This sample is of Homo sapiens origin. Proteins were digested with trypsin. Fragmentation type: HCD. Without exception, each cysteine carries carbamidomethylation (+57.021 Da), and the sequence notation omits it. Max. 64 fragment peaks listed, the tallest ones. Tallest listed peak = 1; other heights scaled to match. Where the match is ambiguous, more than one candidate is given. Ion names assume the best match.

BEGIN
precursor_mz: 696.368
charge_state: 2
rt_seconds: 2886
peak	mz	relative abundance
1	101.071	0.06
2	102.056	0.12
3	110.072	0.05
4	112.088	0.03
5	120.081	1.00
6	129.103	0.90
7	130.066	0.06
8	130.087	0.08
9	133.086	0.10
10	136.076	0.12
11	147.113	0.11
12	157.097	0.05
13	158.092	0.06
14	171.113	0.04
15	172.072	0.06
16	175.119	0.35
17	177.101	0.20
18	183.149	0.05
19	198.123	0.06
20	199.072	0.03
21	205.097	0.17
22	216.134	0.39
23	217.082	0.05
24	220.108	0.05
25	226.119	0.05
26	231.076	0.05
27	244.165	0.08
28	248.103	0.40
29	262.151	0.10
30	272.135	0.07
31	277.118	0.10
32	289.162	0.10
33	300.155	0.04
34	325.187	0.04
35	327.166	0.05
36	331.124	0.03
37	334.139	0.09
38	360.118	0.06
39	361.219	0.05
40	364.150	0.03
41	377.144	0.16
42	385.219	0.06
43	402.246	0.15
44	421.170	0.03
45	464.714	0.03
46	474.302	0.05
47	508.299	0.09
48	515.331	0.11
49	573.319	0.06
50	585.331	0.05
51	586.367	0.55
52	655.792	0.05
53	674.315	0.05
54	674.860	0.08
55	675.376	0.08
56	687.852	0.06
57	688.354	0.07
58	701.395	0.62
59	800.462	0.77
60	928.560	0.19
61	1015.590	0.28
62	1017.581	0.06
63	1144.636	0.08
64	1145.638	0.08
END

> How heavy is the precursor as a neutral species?
Result 1390.721 Da; calc: (m/z − 1.00728) × 2.

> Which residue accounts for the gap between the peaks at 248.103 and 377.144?
Here the gap is 129.041, a match for glutamate (E) with its residue mass of 129.043.

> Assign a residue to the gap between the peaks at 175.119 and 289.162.
Peak-to-peak difference 114.043; matches asparagine (N), residue mass 114.043.

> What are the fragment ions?
y1 +R	175.119
y2 +N	289.162
y3 +L	402.246
y4 +I	515.331
y5 +A	586.367
y6 +D	701.395
y7 +V	800.462
y8 +K	928.560
y9 +S	1015.590
y9^2	508.299
y10 +E	1144.636
b2 +[Carbamyl]-GF	248.103
b3 +E	377.144
y1-NH3	158.092
y2-NH3	272.135
y3-NH3	385.219
b6-NH3	674.315
a2	220.108
prec-NH3^2	687.852
internal SK-H2O	198.123
internal ES-H2O	199.072
internal SK	216.134
internal ES	217.082
internal FE	277.118
internal DAI	300.155
internal FES	364.150
immonium E	102.056
immonium R-NH3	112.088
immonium F	120.081
prec-NH3^2 M+1	688.354
y10 M+1	1145.638

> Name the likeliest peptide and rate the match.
{"[Carbamyl]-GFESKVDAILNR": 0.99}

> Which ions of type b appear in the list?
b2 and b3.

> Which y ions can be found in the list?
y1, y2, y3, y4, y5, y6, y7, y8, y9 and y10.

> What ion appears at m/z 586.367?
The peak at m/z 586.367 is the ion y5, which here means the last 5 residues (AILNR), charge 1+.

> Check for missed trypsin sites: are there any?
The enzyme failed to cut after K5, giving a count of 1.